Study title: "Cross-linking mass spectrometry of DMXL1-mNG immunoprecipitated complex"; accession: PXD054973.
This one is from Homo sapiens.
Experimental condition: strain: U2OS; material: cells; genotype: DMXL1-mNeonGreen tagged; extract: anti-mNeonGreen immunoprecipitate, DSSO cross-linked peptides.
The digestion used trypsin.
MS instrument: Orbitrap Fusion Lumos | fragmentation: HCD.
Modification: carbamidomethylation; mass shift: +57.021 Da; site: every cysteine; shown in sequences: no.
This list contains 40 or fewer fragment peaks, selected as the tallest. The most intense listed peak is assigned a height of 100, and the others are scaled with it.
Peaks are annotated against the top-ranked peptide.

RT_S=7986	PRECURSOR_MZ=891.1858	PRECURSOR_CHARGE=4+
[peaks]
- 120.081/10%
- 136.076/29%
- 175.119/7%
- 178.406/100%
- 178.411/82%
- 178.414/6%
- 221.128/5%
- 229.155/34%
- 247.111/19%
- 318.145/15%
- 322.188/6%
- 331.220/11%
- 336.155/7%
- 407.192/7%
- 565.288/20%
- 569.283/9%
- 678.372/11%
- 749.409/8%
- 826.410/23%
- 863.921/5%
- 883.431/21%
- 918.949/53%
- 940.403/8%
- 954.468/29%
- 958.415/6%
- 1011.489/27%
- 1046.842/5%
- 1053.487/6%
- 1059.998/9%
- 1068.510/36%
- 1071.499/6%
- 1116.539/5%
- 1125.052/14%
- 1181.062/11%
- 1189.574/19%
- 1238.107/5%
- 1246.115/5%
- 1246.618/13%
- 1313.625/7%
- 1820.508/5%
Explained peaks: y1 +R 175.12; y2 +R 331.22; y13(2+) 826.41; y14(2+) +N 883.43; y15(2+) +A 918.95; y16(2+) +A 954.47; y17(2+) +N 1011.49; y18(2+) +N 1068.51; y19(2+) +L 1125.05; y20(2+) +E 1189.57; y21(2+) +L 1246.12; b3 +ATY 336.16; b4 +A 407.19; b9 958.42; b10 +L 1071.50; b12 +LE 1313.63; y18-NH3(2+) 1060.00; y19-NH3(2+) 1116.54; y20-NH3(2+) 1181.06; b3-H2O 318.15; b9-H2O 940.40; b10-H2O 1053.49; imm(F) 120.08; imm(Y) 136.08; y21(2+) iso1 1246.62
Rank 1: ATYATSDFTLLELNNAANPAFNLFWAGW[+15.9949]DRR
How sure: 15%
Alternative assignments: ATYATSDFTLLELNNAANPAFNLFW[+15.9949]AGWDRR (prob. 15%); ATYATSDFTLLELNNAANP[+15.9949]AFNLFWAGWDRR (prob. 10%); something unlisted (prob. 60%)
Precursor neutral mass: 3560.714 Da